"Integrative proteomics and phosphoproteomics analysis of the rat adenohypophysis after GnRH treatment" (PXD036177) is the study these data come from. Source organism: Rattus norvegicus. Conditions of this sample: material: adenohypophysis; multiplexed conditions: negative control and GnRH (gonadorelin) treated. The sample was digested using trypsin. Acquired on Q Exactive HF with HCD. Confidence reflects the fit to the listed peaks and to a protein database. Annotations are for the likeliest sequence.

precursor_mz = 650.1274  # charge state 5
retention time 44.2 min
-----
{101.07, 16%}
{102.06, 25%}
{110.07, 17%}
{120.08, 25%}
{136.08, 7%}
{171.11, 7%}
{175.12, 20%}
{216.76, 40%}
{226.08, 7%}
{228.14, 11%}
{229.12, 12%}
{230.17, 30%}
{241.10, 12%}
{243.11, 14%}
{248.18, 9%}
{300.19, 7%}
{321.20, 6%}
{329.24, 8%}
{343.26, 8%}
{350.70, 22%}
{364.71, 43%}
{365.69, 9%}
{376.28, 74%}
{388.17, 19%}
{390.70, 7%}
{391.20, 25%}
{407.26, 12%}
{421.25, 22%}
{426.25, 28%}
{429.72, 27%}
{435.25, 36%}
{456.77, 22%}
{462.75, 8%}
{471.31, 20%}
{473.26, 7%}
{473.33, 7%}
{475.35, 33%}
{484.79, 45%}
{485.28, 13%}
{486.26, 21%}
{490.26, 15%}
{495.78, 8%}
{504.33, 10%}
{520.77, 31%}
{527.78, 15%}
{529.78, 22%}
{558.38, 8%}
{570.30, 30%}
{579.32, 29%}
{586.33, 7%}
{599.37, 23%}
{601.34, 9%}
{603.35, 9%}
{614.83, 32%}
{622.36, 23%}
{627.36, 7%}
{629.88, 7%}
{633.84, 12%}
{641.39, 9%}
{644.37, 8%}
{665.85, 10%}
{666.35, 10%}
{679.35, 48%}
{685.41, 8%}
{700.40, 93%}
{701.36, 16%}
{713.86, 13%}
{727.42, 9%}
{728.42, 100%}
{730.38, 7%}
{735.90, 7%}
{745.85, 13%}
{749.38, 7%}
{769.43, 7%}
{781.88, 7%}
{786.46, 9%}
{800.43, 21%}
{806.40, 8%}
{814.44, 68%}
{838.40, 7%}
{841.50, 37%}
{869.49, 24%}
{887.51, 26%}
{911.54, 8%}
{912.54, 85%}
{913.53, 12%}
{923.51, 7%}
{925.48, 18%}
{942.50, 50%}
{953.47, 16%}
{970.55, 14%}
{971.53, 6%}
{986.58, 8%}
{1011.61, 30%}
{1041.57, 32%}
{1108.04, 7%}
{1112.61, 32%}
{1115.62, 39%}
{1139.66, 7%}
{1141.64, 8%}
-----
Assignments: 376.28 y1 +K(+229.16), 475.35 y2 +V, 665.85 y9^2+, 745.85 y10^2+ +C(+57.02), 838.40 y12^2+ +NA, 601.34 b3 +(+229.16)-AYH, 730.38 b4 +E, 365.69 b4^2+, 429.72 b5^2+ +Q, 971.53 b6 +L, 486.26 b6^2+, 529.78 b7^2+ +S, 579.32 b8^2+ +V, 614.83 b9^2+ +A, 679.35 b10^2+ +E, 735.90 b11^2+ +I, 1108.04 b17^2+, 558.38 y3-CH4SO, 633.84 y9-CH4SO^2+, 713.86 y10-CH4SO^2+, 806.40 y12-CH4SO^2+, 520.77 b7-H2O^2+, 570.30 b8-H2O^2+, 101.07 immonium Q, 102.06 immonium E, 110.07 immonium H, 120.08 immonium F, 136.08 immonium Y, 230.17 intact tag, 666.35 y9^2+ isotope
Candidate peptides:
#1 (+229.16)-AYHEQLSVAEITNAC(+57.02)FEPANQM(+15.99)VK(+229.16) + a sodium ion in place of a proton (+21.982 Da) (site open) (prob. 0.80)
#2 (+229.16)-AYHEQLSVAEITNAC(+57.02)FEP(+15.99)ANQMVK(+229.16) with a sodium ion in place of a proton (+21.982 Da) (unlocalised) (prob. 0.05)
These differ only in where the modification sits.
Neutral mass: 3245.601 Da